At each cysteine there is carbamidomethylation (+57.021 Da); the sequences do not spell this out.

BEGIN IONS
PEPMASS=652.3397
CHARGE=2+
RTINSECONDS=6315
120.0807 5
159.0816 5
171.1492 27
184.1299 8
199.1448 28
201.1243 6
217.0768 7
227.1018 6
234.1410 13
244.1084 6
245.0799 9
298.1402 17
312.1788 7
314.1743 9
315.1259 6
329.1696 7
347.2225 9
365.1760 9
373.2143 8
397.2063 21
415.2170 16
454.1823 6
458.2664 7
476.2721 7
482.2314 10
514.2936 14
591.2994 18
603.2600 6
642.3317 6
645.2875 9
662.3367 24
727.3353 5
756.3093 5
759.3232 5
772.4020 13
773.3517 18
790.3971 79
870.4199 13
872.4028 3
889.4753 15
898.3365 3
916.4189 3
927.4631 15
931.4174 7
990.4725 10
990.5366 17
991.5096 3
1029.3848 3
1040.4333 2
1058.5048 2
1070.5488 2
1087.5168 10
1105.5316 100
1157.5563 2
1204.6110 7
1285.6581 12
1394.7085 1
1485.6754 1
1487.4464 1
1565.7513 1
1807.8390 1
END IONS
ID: VVDTVQADELSK
Posterior probability: 99%
Alternatives: none in contention
PTMs: none | Chemical formula: C55H94N14O22 | Calculated mass: 1302.6667 Da | Explained intensity: 60% | Measured neutral mass: 1302.665 Da | Order taken from the database: none
Identified fragments:
a2	171.1492
b2	199.1448
TV internal	201.1243
y2	234.1410
b3	314.1743
y3	347.2225
b4-H2O	397.2063
b4	415.2170
y4-H2O	458.2664
y4	476.2721
b5	514.2936
y5	591.2994
y6	662.3367
y7	790.3971
y8	889.4753
b10	1070.5488
y10-H2O	1087.5168
y10	1105.5316
b11	1157.5563
y11	1204.6110

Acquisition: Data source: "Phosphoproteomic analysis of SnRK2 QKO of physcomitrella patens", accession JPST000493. Sample details: organism: Physcomitrella patens. The proteins had been digested by trypsin. The experiment used TripleTOF 5600 as its mass spectrometer.